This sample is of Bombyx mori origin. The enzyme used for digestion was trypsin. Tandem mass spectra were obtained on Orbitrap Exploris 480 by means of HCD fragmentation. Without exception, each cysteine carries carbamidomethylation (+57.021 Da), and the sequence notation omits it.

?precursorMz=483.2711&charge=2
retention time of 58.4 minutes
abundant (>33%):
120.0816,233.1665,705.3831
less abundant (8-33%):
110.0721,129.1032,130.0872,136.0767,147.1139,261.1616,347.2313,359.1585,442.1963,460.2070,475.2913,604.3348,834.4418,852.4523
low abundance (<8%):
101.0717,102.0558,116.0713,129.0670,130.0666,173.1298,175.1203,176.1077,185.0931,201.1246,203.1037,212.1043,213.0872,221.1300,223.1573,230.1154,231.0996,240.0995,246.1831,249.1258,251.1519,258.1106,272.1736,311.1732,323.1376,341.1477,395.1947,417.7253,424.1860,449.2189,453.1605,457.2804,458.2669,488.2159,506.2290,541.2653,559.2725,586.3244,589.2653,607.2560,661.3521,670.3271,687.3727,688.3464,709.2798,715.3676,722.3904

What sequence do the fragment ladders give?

A precursor at m/z 483.2711 with charge 2+ means a neutral mass of 964.528 Da.

The y series goes from the C-terminus, and its starting value is water plus a proton (19.018):
y1 147.1139: +128.0961 = K
y2 246.1831: +99.0692 = V
y3 347.2313: +101.0482 = T
y4 475.2913: +128.0600 = Q
y5 604.3348: +129.0435 = E
y6 705.3831: +101.0483 = T
y7 852.4523: +147.0692 = F
Remaining mass between the last y ion and MH+: 113.08 = L/I

The assignment is IFTEQTVK, and calculation gives its mass as 964.523 Da. The steps do not tell L from I, so the letters chosen there are not shown by the ladders.

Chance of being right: 0.99
Identified fragments: 101.0717 [imm(Q)], 102.0558 [imm(E)], 120.0816 [imm(F)], 129.1032 [y1-H2O], 130.0872 [y1-NH3], 147.1139 [y1], 173.1298 [int. TV-CO], 201.1246 [int. TV], 203.1037 [int. TE-CO], 212.1043 [int. QT-H2O], 213.0872 [int. TE-H2O], 221.1300 [int. FT-CO], 230.1154 [int. QT], 231.0996 [int. TE], 233.1665 [a2], 240.0995 [int. EQ-H2O], 246.1831 [y2], 249.1258 [int. FT], 258.1106 [int. EQ], 261.1616 [b2], 341.1477 [int. TEQ-H2O], 347.2313 [y3], 359.1585 [int. TEQ], 417.7253 [y7-H2O^2+], 457.2804 [y4-H2O], 458.2669 [y4-NH3], 460.2070 [int. TEQT], 475.2913 [y4], 506.2290 [int. FTEQ], 586.3244 [y5-H2O], 604.3348 [y5], 687.3727 [y6-H2O], 705.3831 [y6], 834.4418 [y7-H2O], 852.4523 [y7]